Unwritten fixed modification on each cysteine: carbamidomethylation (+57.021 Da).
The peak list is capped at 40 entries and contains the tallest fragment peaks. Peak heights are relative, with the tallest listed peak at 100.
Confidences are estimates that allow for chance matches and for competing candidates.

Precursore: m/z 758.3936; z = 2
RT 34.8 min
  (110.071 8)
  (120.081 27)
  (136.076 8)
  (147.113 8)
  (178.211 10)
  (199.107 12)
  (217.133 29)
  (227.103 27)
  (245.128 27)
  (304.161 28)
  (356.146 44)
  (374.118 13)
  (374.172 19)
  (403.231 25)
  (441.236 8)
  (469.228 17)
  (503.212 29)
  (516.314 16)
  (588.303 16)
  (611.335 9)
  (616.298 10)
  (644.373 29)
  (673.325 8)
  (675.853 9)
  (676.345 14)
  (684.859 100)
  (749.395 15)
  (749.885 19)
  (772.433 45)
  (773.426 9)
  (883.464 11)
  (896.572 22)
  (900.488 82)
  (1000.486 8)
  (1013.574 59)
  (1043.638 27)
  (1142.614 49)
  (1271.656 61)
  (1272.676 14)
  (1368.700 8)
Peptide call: FPEEIQQQIVRE
How sure: 0.99
Modifications: none | Mass error: -0.2 ppm | Backbone bonds with an ion: 10 of 11 | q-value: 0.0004 | Observed mass: 1514.773 Da | Specificity: one end was not made by the enzyme
Fragment annotation:
b11^2	684.859
y7	900.488
y10	1271.656
y8	1013.574
y9	1142.614
y6	772.433
PEE internal	356.146
b4	503.212
y5	644.373
a2	217.133
y2	304.161
PE internal	227.103
b2	245.128
F immonium	120.081
y3	403.231
p-NH3^2	749.885
b3	374.172
PEEI internal	469.228
a5	588.303
y4	516.314
p-H2O^2	749.395
b11-NH3^2	676.345
y10+i	1272.676
PE-CO internal	199.107
y7-NH3	883.464
b5	616.298
y6+i	773.426
b11-H2O^2	675.853

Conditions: Experimental condition: run type: standard; material: synthetic tryptic peptide pool. The measurements used Orbitrap Fusion ETD as the mass spectrometer and HCD for fragmentation. The peptides are synthetic standards.